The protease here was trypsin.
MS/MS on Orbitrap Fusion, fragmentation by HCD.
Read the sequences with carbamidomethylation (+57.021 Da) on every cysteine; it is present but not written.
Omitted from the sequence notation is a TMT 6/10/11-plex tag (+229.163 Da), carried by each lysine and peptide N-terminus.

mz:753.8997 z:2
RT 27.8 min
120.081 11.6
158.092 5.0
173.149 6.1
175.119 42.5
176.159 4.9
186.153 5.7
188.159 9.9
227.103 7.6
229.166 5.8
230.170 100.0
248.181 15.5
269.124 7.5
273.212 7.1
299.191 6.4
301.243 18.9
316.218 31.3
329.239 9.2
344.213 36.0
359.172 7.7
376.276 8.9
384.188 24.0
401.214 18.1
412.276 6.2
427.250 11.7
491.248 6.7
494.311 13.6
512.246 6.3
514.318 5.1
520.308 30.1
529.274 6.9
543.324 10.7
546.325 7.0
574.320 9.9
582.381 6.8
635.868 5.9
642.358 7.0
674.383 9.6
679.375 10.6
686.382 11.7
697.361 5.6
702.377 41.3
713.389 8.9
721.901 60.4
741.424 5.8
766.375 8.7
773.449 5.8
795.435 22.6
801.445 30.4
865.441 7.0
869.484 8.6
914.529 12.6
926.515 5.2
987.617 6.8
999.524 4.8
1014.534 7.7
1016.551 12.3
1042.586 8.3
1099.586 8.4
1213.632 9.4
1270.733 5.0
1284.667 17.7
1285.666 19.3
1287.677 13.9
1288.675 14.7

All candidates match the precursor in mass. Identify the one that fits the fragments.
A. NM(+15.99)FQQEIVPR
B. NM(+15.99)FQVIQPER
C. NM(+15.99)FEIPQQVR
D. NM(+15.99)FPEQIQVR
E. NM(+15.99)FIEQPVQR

B, which is NM(+15.99)FQVIQPER.

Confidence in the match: near certain, 99%
Explained peaks: 175.119 is y1 +R; 401.214 is y3 +PE; 529.274 is y4 +Q; 642.358 is y5 +I; 741.424 is y6 +V; 869.484 is y7 +Q; 1016.551 is y8 +F; 344.213 is b1 +N; 491.248 is b2 +M(+15.99); 766.375 is b4 +FQ; 865.441 is b5 +V; 158.092 is y1-NH3; 384.188 is y3-NH3; 512.246 is y4-NH3; 999.524 is y8-NH3; 1099.586 is y9-CH4SO; 427.250 is b2-CH4SO; 574.320 is b3-CH4SO; 702.377 is b4-CH4SO; 801.445 is b5-CH4SO; 914.529 is b6-CH4SO; 1042.586 is b7-CH4SO; 316.218 is a1; 721.901 is p-CH4SO++; 120.081 is imm(F); 230.170 is tag ion